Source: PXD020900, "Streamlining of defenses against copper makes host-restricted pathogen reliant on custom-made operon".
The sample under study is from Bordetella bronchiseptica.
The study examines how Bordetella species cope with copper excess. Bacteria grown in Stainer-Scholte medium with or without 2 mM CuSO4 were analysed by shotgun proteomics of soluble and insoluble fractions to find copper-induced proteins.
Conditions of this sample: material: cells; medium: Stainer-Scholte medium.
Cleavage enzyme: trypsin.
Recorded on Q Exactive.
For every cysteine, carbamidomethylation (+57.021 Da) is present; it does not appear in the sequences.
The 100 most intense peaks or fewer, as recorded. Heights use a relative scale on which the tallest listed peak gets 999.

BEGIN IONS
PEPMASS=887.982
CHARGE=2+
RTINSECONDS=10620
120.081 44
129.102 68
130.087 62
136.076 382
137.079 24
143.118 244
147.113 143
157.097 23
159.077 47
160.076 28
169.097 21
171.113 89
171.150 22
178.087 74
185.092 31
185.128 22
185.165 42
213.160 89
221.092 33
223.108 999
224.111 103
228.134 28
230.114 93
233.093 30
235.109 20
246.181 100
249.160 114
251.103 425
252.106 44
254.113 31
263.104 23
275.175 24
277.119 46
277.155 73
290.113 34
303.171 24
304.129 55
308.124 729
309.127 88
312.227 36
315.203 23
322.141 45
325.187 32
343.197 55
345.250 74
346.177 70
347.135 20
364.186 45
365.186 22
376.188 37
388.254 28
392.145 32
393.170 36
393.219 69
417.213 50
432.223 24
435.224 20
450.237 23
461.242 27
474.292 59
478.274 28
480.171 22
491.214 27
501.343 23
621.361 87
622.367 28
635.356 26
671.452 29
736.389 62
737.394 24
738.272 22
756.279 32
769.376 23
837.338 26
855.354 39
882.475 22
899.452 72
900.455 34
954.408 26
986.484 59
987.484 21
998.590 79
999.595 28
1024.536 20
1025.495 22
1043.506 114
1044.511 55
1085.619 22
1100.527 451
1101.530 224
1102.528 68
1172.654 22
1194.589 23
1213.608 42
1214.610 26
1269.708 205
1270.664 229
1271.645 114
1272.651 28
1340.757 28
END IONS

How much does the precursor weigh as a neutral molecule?
It comes to 1773.949 Da, via (m/z − 1.00728) × 2.

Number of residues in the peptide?
18 amino acid residues.

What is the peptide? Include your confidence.
LYSAAPSSPTEGLIAAVK
Posterior probability: 0.99

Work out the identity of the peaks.
147.113: y1+
246.181: y2+
388.254: y4+
501.343: y5+
671.452: y7+
998.590: y10+
1085.619: y11+
1172.654: y12+
1269.708: y13+
635.356: y13++
277.155: b2+
364.186: b3+
435.224: b4+
129.102: y1-H2O+
130.087: y1-NH3+
346.177: b3-H2O+
417.213: b4-H2O+
249.160: a2+
230.114: int. SAA
304.129: int. YSA-H2O
322.141: int. YSA
136.076: immonium Y
137.079: immonium Y isotope
365.186: b3+ isotope
999.595: y10+ isotope

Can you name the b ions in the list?
b2, b3 and b4.